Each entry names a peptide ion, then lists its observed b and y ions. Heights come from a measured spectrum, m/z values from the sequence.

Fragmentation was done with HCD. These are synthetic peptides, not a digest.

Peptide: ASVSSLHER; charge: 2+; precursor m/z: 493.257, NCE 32
BEGIN PEAKS
159.076;12 b2
175.119;44 y1
277.656;2 y4 2+
304.162;5 y2
321.172;5 y5 2+
345.177;5 b4
364.688;15 y6 2+
414.222;11 y7 2+
441.220;21 y3
457.738;9 y8 2+
554.305;14 y4
641.337;34 y5
728.369;100 y6
827.437;18 y7
914.469;5 y8
END PEAKS

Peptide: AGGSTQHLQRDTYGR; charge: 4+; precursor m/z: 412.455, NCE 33
BEGIN PEAKS
129.066;17 b2
175.119;11 y1
186.087;3 b3
232.140;4 y2
382.532;11 y9 3+
384.193;11 y6 2+
395.204;7 y3
448.223;32 y7 2+
458.901;7 y11 3+
487.911;12 y12 3+
496.251;26 y4
504.765;63 y8 2+
506.918;9 y13 3+
525.926;10 y14 3+
573.294;100 y9 2+
611.278;10 y5
637.323;48 y10 2+
687.847;31 y11 2+
731.363;15 y12 2+
759.874;1 y13 2+
END PEAKS

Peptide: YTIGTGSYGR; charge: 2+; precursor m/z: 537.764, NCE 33
BEGIN PEAKS
175.119;4 y1
232.140;1 y2
265.118;23 b2
320.656;1 y6 2+
395.204;2 y3
405.709;1 y8 2+
435.224;1 b4
482.236;4 y4
539.257;21 y5
640.305;19 y6
697.326;100 y7
810.410;65 y8
911.458;15 y9
END PEAKS

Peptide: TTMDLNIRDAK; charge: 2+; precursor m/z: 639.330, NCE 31
BEGIN PEAKS
147.113;29 y1
203.103;64 b2
218.150;53 y2
334.143;4 b3
415.248;5 y7 2+
449.170;21 b4
472.762;5 y8 2+
489.278;13 y4
538.282;41 y9 2+
588.806;24 y10 2+
602.362;15 y5
716.405;56 y6
829.489;60 y7
944.516;79 y8
1060.509;53 b9
1075.556;100 y9
1131.546;7 b10
1176.604;5 y10
END PEAKS

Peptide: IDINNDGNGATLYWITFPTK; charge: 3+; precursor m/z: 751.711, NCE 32
BEGIN PEAKS
147.113;20 y1
229.118;62 b2
345.213;42 y3
492.282;48 y4
593.329;47 y5
685.315;16 b6
706.413;65 y6
892.493;100 y7
913.401;35 b9
984.438;18 b10
1055.556;90 y8
1085.486;17 b11
1168.640;21 y9
1269.688;20 y10
END PEAKS

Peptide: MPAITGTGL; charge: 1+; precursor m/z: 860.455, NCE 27
BEGIN PEAKS
229.101;21 b2
290.171;8 y3
300.138;100 b3
347.193;5 y4
413.222;75 b4
448.240;36 y5
514.269;60 b5
561.324;25 y6
571.291;31 b6
632.361;6 y7
672.339;35 b7
729.414;32 y8
END PEAKS

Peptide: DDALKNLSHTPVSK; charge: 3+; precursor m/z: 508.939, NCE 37
BEGIN PEAKS
147.113;36 y1
215.637;5 y4 2+
231.061;98 b2
234.145;96 y2
302.098;87 b3
329.164;1 b6 2+
333.213;13 y3
334.690;12 y6 2+
378.206;5 y7 2+
385.706;1 b7 2+
415.182;16 b4
429.222;1 b8 2+
430.266;100 y4
434.748;2 y8 2+
491.769;10 y9 2+
497.751;12 b9 2+
531.314;38 y5
543.277;5 b5
548.275;17 b10 2+
555.817;27 y10 2+
596.801;4 b11 2+
612.359;9 y11 2+
646.336;3 b12 2+
647.878;7 y12 2+
657.320;18 b6
668.373;13 y6
689.852;2 b13 2+
705.391;2 y13 2+
755.405;14 y7
770.404;7 b7
857.436;10 b8
868.489;5 y8
982.532;10 y9
994.495;3 b9
1095.543;4 b10
1110.627;1 y10
END PEAKS

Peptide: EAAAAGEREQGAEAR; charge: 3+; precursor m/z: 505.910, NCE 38
BEGIN PEAKS
175.119;16 y1
201.087;13 b2
246.156;33 y2
272.124;7 b3
458.733;9 y8 2+
503.257;8 y5
523.255;4 y9 2+
551.765;80 y10 2+
587.284;100 y11 2+
622.803;51 y12 2+
631.316;8 y6
658.321;46 y13 2+
693.840;8 y14 2+
760.358;10 y7
1070.486;4 b11
END PEAKS